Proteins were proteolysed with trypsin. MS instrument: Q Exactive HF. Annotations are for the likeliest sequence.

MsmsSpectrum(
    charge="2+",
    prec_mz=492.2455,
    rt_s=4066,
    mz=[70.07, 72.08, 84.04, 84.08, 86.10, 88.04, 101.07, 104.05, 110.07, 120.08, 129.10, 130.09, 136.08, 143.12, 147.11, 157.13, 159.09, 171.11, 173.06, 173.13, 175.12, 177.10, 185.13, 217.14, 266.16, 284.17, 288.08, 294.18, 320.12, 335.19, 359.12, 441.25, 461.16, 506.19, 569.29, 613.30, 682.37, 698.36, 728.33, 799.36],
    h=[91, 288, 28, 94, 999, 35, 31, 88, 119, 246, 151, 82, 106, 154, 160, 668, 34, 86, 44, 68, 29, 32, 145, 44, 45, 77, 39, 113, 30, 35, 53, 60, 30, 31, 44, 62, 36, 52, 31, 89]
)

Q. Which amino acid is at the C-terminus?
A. Lysine [K].

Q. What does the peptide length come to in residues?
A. Peptide length = 9 residues.

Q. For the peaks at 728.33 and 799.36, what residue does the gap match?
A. The gap comes to 71.03. The residue that fits is alanine (A), residue mass 71.04.

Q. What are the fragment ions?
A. 86.10 -> L/I immonium, 157.13 -> a2, 120.08 -> F immonium, 147.11 -> y1, 129.10 -> y1-H2O, 185.13 -> b2, 294.18 -> y2, 84.08 -> K-NH3 immonium, 799.36 -> y7, 130.09 -> y1-NH3, 613.30 -> y5, 441.25 -> y3, 359.12 -> int. ADGD, 173.06 -> int. DG, 288.08 -> int. DGD, 88.04 -> D immonium, 728.33 -> y6, 320.12 -> int. GDF

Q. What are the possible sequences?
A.
1) AIADGDFFK | very high

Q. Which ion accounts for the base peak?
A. The signal at m/z 86.10 is annotated L/I immonium: the immonium ion of leucine or isoleucine.